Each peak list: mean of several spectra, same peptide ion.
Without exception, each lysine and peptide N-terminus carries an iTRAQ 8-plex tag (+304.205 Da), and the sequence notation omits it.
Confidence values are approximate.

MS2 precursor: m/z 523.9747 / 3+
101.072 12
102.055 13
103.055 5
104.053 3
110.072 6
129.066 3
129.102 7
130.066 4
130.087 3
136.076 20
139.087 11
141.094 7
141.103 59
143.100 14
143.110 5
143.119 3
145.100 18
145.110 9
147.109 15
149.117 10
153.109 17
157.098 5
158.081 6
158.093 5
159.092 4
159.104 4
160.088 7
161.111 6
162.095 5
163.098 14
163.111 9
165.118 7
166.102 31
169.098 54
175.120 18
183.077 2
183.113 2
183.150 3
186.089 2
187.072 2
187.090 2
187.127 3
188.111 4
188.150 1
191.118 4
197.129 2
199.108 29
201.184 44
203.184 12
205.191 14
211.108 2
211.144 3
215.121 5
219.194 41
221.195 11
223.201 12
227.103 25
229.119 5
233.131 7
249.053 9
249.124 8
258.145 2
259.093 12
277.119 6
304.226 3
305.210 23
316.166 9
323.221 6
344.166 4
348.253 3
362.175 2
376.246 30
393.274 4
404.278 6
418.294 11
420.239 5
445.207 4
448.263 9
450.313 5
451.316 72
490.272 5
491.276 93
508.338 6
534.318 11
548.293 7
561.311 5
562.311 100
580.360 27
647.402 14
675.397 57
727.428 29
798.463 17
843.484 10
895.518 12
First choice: ADALPAFEK, near certain
Theoretical neutral mass: 1568.9024 Da | Cleavages seen: 8 of 8 | Order not shown by the fragments: none
Peak assignments:
  102.055 Imm-E
  305.210 intact tag
  316.166 int PAF
  348.253 a1
  376.246 b1
  445.207 int PAFE
  448.263 y5(2+)
  451.316 y1
  491.276 b2
  534.318 a3
  562.311 b3
  580.360 y2
  647.402 a4
  675.397 b4
  727.428 y3
  798.463 y4
  843.484 b6
  895.518 y5

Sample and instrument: The sample analysed here came from Escherichia coli. Fragment ions were generated by HCD.